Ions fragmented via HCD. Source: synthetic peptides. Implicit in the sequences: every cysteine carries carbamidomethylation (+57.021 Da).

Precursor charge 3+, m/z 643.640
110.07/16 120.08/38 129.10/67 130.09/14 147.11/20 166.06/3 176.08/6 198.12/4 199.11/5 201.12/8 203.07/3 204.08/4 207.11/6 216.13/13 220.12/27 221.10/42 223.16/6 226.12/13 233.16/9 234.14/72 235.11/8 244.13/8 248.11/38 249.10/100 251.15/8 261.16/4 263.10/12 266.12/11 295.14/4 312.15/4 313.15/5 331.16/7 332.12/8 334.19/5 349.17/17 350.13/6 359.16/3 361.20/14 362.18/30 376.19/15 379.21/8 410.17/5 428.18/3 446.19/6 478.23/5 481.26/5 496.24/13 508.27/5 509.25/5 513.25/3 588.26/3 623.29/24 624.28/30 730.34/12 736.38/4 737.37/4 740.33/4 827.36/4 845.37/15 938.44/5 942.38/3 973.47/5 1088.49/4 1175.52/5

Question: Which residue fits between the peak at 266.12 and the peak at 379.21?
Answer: The gap comes to 113.09. The residue that fits is leucine or isoleucine (L/I), residue mass 113.08.

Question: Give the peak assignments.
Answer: 147.11 y1 +K | 234.14 y2 +S | 349.17 y3 +D | 496.24 y4 +F | 730.34 y6 +SF | 845.37 y7 +D | 973.47 y8 +K | 1088.49 y9 +D | 1175.52 y10 +S | 588.26 y10(2+) | 266.12 b2 +QH | 379.21 b3 +L | 129.10 y1-H2O | 130.09 y1-NH3 | 216.13 y2-H2O | 331.16 y3-H2O | 478.23 y4-H2O | 313.15 y5-H2O(2+) | 827.36 y7-H2O | 248.11 b2-H2O | 249.10 b2-NH3 | 361.20 b3-H2O | 362.18 b3-NH3 | 508.27 b4-H2O | 509.25 b4-NH3 | 623.29 b5-H2O | 624.28 b5-NH3 | 312.15 b5-H2O(2+) | 736.38 b6-H2O | 938.44 b8-H2O | 201.12 internal-LS | 203.07 internal-SD | 207.11 internal-SF-CO | 223.16 internal-HL-CO | 233.16 internal-LF-CO | 235.11 internal-SF | 244.13 internal-DK | 251.15 internal-HL | 261.16 internal-LF | 263.10 internal-FD | 295.14 internal-FF | 332.12 internal-DSF-H2O | 350.13 internal-DSF | 359.16 internal-DKD | 376.19 internal-LFD | 410.17 internal-FFD | 446.19 internal-SDKD | 513.25 internal-HLFD | 110.07 imm(H) | 120.08 imm(F)

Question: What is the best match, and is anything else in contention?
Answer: QHLFDLSDKDSFFDSK 99%

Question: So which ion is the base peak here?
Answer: The ion b2-NH3 accounts for m/z 249.10: the first 2 residues (QH), charge 1+ after loss of ammonia.

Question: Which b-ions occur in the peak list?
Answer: b2 and b3.

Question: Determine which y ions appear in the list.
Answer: y1, y2, y3, y4, y6, y7, y8, y9 and y10.

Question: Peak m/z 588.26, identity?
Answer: The peak at m/z 588.26 is assigned to y10(2+), which represents the last 10 residues (SDKDSFFDSK), charge 2+.